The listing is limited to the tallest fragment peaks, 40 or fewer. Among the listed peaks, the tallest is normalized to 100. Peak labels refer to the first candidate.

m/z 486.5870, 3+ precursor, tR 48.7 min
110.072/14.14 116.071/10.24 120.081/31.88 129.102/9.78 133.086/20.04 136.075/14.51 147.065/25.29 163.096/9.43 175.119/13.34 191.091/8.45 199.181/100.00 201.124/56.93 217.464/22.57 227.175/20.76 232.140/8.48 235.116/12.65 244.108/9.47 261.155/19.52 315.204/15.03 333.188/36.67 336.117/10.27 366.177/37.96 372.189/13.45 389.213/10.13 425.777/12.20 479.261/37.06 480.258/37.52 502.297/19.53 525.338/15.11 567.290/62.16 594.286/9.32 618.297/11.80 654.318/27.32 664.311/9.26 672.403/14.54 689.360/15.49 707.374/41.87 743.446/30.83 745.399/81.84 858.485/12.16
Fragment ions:
| m/z | ion |
|---|---|
| 175.119 | y1+ |
| 232.140 | y2+ |
| 333.188 | y3+ |
| 480.258 | y4+ |
| 567.290 | y5+ |
| 654.318 | y6+ |
| 366.177 | b3+ |
| 479.261 | b4+ |
| 707.374 | b6+ |
| 689.360 | b6-H2O+ |
| 201.124 | a2+ |
| 199.181 | int(LL-CO) |
| 227.175 | int(LL) |
| 110.072 | immonium H |
| 120.081 | immonium F |
Call: LDHLLDPSSFTGR
Match confidence: 0.99
PTMs: none
Theoretical neutral mass: 1456.7310 Da
Precursor mass error: +5.6 ppm
Bonds covered: 9 of 12
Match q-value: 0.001
From protein: Adenylosuccinate lyase (ADSL, P30566)
Measured neutral mass: 1456.739 Da
Peptide ends: one end was not made by the enzyme
Order taken from the database: L1-H3, L5-D6

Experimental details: Species: Homo sapiens. Peptides were produced with trypsin as the protease. MS instrument: Q Exactive | fragmentation: HCD.